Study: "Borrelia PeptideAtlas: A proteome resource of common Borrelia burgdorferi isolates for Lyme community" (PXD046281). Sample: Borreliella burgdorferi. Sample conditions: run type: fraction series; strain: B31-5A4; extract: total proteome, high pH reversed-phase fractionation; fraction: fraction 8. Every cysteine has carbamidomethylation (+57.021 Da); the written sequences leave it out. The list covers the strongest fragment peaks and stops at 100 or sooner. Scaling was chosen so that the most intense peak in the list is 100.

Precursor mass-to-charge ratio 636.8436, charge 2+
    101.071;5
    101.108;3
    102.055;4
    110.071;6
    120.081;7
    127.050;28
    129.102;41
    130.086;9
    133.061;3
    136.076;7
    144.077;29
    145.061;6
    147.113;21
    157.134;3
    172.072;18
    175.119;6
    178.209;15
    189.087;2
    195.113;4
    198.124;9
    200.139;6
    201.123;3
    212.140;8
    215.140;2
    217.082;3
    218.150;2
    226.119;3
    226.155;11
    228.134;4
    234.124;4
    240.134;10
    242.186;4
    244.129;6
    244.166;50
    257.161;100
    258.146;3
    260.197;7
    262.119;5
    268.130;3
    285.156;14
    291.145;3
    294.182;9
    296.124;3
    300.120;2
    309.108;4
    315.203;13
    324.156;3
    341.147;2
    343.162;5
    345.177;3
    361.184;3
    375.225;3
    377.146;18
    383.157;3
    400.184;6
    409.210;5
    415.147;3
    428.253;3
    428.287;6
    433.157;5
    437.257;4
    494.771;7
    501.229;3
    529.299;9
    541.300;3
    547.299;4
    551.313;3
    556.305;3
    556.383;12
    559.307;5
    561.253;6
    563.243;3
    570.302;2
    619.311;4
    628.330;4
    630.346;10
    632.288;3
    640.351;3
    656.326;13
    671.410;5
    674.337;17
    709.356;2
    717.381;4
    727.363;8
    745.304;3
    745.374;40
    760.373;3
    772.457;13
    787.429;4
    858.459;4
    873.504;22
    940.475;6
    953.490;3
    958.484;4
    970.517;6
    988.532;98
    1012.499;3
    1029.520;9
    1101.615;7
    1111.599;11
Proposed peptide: unknown